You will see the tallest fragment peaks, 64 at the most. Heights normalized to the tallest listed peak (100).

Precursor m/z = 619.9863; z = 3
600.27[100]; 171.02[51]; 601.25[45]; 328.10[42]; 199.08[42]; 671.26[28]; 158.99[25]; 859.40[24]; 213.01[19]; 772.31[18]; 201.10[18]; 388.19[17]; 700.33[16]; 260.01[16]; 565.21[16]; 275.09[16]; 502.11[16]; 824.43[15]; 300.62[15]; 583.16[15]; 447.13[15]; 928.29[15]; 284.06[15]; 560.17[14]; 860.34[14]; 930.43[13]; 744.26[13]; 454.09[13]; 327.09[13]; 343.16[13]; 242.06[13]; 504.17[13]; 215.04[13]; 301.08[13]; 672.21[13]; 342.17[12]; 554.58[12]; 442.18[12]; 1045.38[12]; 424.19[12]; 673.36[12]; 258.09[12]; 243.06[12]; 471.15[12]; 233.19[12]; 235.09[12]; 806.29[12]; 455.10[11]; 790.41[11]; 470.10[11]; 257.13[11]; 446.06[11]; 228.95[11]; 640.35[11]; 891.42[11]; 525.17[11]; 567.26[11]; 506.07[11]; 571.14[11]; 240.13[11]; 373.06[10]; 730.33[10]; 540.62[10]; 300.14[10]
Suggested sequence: VVELSGDIDASTAPDIQK, 99%
Formula: C79H132N20O31; Precursor mass error: +0.2 ppm; Share of listed intensity explained: 47%; Backbone bonds with an ion: 11 of 17; Protein: Anti-sigma factor antagonist (Tery_5017, Q10UZ5); Residues whose order the peaks leave open: L4-D7, P14-D15, Q17-K18
Assignments: a2 at 171.02 | b2 at 199.08 | y2-H2O at 257.13 | y2-NH3 at 258.09 | y2 at 275.09 | a3 at 300.14 | y5^2+ at 300.62 | b3 at 328.10 | y3 at 388.19 | b6-H2O at 567.26 | y5 at 600.27 | y5 13C at 601.25 | y6 at 671.26 | y6 13C at 672.21 | b7 at 700.33 | y7 at 772.31 | y8 at 859.40 | y8 13C at 860.34 | y9 at 930.43 | y10 at 1045.38

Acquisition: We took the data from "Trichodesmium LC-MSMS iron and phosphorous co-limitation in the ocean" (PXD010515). Species of origin: Trichodesmium erythraeum IMS101. Sample details: strain: IMS101. Peptides were produced with trypsin as the protease. What were the spectra measured on? Orbitrap Fusion. Fragment tolerance: 0.5 m/z.